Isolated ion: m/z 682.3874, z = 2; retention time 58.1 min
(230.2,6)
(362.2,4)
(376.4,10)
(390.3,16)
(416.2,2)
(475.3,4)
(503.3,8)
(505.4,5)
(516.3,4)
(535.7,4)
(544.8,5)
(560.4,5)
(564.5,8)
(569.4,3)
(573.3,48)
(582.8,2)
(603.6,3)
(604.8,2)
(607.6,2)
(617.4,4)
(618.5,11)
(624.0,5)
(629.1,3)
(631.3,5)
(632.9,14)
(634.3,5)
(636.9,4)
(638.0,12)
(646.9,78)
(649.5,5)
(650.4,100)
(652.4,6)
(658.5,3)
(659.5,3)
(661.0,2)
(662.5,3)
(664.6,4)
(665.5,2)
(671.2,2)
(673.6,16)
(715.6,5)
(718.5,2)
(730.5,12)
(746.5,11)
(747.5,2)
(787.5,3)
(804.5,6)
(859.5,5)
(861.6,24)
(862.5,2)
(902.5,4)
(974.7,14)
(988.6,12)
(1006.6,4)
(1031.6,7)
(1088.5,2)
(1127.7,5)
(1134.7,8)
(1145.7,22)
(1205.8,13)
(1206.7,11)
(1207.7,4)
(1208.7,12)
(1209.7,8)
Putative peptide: [+229.1629]-C[+57.0215]IGGEIEK[+229.1629], 0.99
Modified residues: a TMT 6/10/11-plex tag on the N-terminus, carbamidomethylation on C1 and a TMT 6/10/11-plex tag on K8
Formula: C53[13C]8H104N12[15N]2O18S
Share of listed intensity explained: 27%
Bonds covered: 7 of 7
Protein match: Phospholipid-transporting ATPase IF (ATP11B, Q9Y2G3)
Residues: 605-612
Protein's organism: Homo sapiens
Neutral mass: 1362.760 Da
Marked peaks: 362.2 (a1) | 376.4 (y1) | 390.3 (b1) | 475.3 (a2) | 503.3 (b2) | 505.4 (y2) | 560.4 (b3) | 617.4 (b4) | 618.5 (y3) | 673.6 (precursor-H2O^2) | 730.5 (y4-NH3) | 746.5 (b5) | 787.5 (y5-NH3) | 804.5 (y5) | 859.5 (b6) | 861.6 (y6) | 862.5 (y6 isotope) | 974.7 (y7) | 988.6 (b7)

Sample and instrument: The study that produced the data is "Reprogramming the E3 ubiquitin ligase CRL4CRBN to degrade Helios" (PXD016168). Organism(s): Homo sapiens. Recorded for this sample: run type: fraction series; strain: Jurkat; material: cells; health: T-cell acute lymphoblastic leukemia cell line; time: 4 hours; tmt channels: vehicle (DMSO) x3, ALV1 1 µM, ALV2 1 µM; fraction: 21. The protease here was trypsin. The mass spectrometer used was Orbitrap Fusion Lumos, with CID as the fragmentation method. Low-resolution MS/MS; allow 0.5 m/z on fragment masses.